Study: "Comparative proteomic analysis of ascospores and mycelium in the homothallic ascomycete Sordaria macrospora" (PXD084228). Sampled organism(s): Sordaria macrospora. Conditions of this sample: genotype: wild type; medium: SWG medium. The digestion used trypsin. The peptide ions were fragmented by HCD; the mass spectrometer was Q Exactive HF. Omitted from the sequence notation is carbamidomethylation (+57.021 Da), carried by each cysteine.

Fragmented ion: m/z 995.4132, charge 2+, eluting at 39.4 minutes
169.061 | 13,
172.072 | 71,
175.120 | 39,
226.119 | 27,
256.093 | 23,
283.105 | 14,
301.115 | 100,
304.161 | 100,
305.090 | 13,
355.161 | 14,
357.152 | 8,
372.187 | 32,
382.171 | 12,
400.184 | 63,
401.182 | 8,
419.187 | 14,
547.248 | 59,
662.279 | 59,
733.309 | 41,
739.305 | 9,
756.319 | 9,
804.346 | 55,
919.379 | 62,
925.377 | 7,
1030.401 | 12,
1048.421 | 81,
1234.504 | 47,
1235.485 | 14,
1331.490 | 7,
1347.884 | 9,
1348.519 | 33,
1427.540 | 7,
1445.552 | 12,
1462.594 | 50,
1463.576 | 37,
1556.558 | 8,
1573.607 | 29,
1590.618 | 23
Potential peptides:
#1 (ac)-SGNVQNNWEDAADQDER: 0.99
Molecular formula: C79H116N26O35
Calculated monoisotopic mass: 1988.8096 Da
Error: +1.1 ppm
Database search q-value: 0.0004
Protein: Elongation factor 1-alpha (SMACR_03426, A0A8S8ZCE2)
Position in protein: 2-18
Taxon: Sordaria macrospora
Residues whose order the peaks leave open: S1-N3
What each peak is: 175.12 y1+ | 304.16 y2+ | 419.19 y3+ | 547.25 y4+ | 662.28 y5+ | 733.31 y6+ | 804.35 y7+ | 919.38 y8+ | 1048.42 y9+ | 1234.50 y10+ | 1348.52 y11+ | 1462.59 y12+ | 1590.62 y13+ | 301.12 b3+ | 400.18 b4+ | 756.32 b7+ | 401.18 y3-H2O+ | 1030.40 y9-H2O+ | 1331.49 y11-NH3+ | 1445.55 y12-NH3+ | 1573.61 y13-NH3+ | 169.06 b2-H2O+ | 283.11 b3-H2O+ | 382.17 b4-H2O+ | 739.31 b7-NH3+ | 925.38 b8-NH3+ | 372.19 a4+ | 172.07 int(GN) | 357.15 int(QNN)